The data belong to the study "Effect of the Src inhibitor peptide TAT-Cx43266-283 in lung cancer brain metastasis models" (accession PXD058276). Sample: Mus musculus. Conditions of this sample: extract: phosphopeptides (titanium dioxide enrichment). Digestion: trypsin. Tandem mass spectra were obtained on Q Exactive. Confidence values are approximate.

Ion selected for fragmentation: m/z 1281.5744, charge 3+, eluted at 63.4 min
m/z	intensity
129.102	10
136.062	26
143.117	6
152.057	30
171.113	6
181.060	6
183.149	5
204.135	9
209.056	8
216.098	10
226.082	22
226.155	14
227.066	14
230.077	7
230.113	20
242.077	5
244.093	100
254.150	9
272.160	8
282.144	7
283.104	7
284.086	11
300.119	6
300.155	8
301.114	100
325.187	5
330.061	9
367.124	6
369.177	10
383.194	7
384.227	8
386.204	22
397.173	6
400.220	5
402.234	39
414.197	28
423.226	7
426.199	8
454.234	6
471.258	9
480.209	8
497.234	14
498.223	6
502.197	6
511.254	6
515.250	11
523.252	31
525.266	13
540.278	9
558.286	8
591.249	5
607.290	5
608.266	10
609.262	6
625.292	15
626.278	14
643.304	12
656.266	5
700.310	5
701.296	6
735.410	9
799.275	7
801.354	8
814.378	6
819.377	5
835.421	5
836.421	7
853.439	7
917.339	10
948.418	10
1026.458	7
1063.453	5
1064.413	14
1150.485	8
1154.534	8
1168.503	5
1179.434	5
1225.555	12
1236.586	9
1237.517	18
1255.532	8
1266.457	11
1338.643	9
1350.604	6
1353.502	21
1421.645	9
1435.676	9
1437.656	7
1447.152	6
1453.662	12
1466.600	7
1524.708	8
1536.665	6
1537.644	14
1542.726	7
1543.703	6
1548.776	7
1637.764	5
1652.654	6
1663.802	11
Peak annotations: y2 (204.135) | y4 (402.234) | y6 (656.266) | y8 (917.339) | y9 (1064.413) | y10 (1179.434) | y11 (1266.457) | y12 (1353.502) | y13 (1466.600) | y14 (1537.644) | y15 (1652.654) | b2 (244.093) | b3 (301.114) | b4 (414.197) | b5 (515.250) | b6 (643.304) | b8 (853.439) | b31++ (1637.764) | y1-H2O (129.102) | y4-H2O (384.227) | y5-H3PO4 (471.258) | y6-H3PO4 (558.286) | y7-NH3 (799.275) | y8-H3PO4 (819.377) | y11-H3PO4 (1168.503) | y12-H3PO4 (1255.532) | b2-H2O (226.082) | b2-NH3 (227.066) | b3-H2O (283.104) | b3-NH3 (284.086) | b4-NH3 (397.173) | b5-H2O (497.234) | b5-NH3 (498.223) | b6-H2O (625.292) | b6-NH3 (626.278) | b8-H2O (835.421) | b8-NH3 (836.421) | a2 (216.098) | a4 (386.204) | GI-CO internal (143.117) | GI internal (171.113) | PK internal (226.155) | TQ internal (230.113) | GIT-H2O internal (254.150) | GIT internal (272.160) | EGI-H2O internal (282.144) | PDS internal (300.119) | EGI internal (300.155) | GITQ internal (400.220) | PLPD internal (423.226) | PMGTD internal (502.197) | PDSPK internal (525.266)
Best match: NEGITQPLPDSPKPMGTDQAIDALSSDFTC[Carbamidomethyl]SS[Phospho]PTGK
P(correct): 0.90
Alternative assignments: NEGITQPLPDSPKPMGTDQAIDALSSDFTC[Carbamidomethyl]S[Phospho]SPTGK 0.05
Too few site-determining ions to place the modification firmly.
Modified residues: carbamidomethylation on C30 and phosphorylation on S32 | Intensity explained: 63% | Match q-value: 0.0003 | Protein match: Calpastatin (Cast, P51125) | Location: 293-328